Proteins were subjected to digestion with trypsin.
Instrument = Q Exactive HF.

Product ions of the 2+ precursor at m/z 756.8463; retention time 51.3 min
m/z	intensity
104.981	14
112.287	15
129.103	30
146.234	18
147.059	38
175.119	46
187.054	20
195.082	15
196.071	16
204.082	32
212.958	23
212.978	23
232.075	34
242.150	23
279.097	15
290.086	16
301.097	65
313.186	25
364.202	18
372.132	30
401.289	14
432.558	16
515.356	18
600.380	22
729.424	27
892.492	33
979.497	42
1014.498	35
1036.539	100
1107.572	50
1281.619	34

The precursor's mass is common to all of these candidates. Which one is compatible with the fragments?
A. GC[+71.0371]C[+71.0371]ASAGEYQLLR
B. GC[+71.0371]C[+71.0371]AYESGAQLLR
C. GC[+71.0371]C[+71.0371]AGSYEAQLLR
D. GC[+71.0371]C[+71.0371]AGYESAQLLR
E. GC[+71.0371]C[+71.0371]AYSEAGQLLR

Best fit: C
The number of matched b and y ions is 6 for A, 7 for B, 9 for C, 7 for D and 6 for E.

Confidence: high, 90%
Ion assignments: 175.119: y(1), 204.082: a(2), 232.075: b(2), 242.150: internal QL, 313.186: internal AQL, 401.289: y(3), 600.380: y(5), 729.424: y(6), 892.492: y(7), 1036.539: y(9), 1107.572: y(10), 1281.619: y(11)